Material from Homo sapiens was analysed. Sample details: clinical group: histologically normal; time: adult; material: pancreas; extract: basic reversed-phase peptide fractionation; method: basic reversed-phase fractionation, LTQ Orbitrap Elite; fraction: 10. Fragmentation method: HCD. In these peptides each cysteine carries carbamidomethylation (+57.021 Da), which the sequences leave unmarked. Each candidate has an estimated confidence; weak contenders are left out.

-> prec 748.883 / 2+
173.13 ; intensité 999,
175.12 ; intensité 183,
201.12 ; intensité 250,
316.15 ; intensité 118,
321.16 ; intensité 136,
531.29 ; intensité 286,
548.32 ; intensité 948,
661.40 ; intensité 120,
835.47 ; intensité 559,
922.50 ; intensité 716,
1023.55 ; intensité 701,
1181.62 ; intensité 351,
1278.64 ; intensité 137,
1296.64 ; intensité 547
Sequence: SLDGTTSSSIPLYR (firm, 99%)
Protein match: Sorbin and SH3 domain-containing protein 2 (SORBS2, O94875)
Protein positions: 43-56
Taxon: Homo sapiens
Observed mass: 1495.751 Da
Peak identities: y(1) at 175.12; y(4) at 548.32; y(5) at 661.40; y(7) at 835.47; y(8) at 922.50; y(9) at 1023.55; y(11) at 1181.62; y(12) at 1296.64; b(2) at 201.12; b(3) at 316.15; y(2)-NH3 at 321.16; y(4)-NH3 at 531.29; y(12)-H2O at 1278.64; a(2) at 173.13